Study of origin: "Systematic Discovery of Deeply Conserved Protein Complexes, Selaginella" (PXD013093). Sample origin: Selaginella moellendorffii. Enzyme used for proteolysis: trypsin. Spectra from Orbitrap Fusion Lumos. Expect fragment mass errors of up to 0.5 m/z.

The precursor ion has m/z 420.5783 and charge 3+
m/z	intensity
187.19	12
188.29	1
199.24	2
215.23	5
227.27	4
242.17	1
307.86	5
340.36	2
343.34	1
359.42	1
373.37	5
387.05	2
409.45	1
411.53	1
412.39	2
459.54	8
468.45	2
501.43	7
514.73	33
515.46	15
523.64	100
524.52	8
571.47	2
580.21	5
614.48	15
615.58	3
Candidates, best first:
#1 TIQAEVTELKK, 90%
Modified residues: none
Chemical formula: C55H98N14O19
Theoretical neutral mass: 1258.7133 Da
Matched intensity: 65%
Cleavages seen: 2 of 10
Order not fixed by the main ion series: T1-I2, A4-K11
Explained peaks: 187.19 a(2), 215.23 b(2), 459.54 y(8)(2+), 514.73 y(9)-18(2+) or y(9)-17(2+), 523.64 y(9)(2+)